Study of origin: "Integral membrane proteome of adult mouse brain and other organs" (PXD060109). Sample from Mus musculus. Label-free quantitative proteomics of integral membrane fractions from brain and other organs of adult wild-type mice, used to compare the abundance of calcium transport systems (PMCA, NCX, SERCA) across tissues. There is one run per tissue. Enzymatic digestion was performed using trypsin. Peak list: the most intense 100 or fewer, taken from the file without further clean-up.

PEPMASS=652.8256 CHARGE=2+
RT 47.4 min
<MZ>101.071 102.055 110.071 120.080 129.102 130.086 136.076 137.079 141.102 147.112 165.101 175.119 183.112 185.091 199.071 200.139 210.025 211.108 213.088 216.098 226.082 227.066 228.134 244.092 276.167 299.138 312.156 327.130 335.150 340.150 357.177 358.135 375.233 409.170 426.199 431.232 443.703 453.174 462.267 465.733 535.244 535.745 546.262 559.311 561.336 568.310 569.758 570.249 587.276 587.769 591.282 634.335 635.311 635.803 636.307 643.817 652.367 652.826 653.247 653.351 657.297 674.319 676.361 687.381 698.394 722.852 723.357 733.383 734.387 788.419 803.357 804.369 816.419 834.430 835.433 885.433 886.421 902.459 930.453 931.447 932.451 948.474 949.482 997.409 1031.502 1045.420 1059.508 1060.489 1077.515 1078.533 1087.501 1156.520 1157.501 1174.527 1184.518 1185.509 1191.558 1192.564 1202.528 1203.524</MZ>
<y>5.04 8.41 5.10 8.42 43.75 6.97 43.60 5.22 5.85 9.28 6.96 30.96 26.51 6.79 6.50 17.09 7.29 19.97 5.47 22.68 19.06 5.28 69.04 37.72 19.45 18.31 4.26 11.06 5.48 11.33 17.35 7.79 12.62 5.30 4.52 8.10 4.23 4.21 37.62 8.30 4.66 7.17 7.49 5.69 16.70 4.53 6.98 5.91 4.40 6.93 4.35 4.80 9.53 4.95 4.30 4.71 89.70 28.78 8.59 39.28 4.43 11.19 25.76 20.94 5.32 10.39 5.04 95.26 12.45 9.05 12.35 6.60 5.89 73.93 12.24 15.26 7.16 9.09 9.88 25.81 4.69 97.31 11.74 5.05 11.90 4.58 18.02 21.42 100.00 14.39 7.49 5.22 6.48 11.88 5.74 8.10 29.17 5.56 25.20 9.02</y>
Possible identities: {"INENTGS[+27.9949]VSVTR": "90%"}
Modified residues: formylation on S7
Elemental formula: C52H89N17O22
Theoretical neutral mass: 1303.6368 Da
Intensity explained: 58%
Order taken from the database: none
Labelled peaks:
102.055	immonium E
175.119	y1
200.139	a2
211.108	b2-NH3
216.098	int NT
226.082	int NE-H2O
228.134	b2
244.092	int NE
276.167	y2
340.150	b3-NH3
357.177	b3
358.135	int NEN
375.233	y3
462.267	y4
465.733	y9-H2O^2+
561.336	y5
587.276	y11-H2O^2+
587.769	y11-NH3^2+
643.817	precursor-H2O^2+
652.826	precursor^2+
676.361	y6
733.383	y7
734.387	y7 isotope
816.419	y8-H2O
834.430	y8
835.433	y8 isotope
931.447	y9-NH3
932.451	y9-NH3 isotope
948.474	y9
949.482	y9 isotope
1059.508	y10-H2O
1060.489	y10-NH3
1077.515	y10
1174.527	y11-NH3
1191.558	y11
1192.564	y11 isotope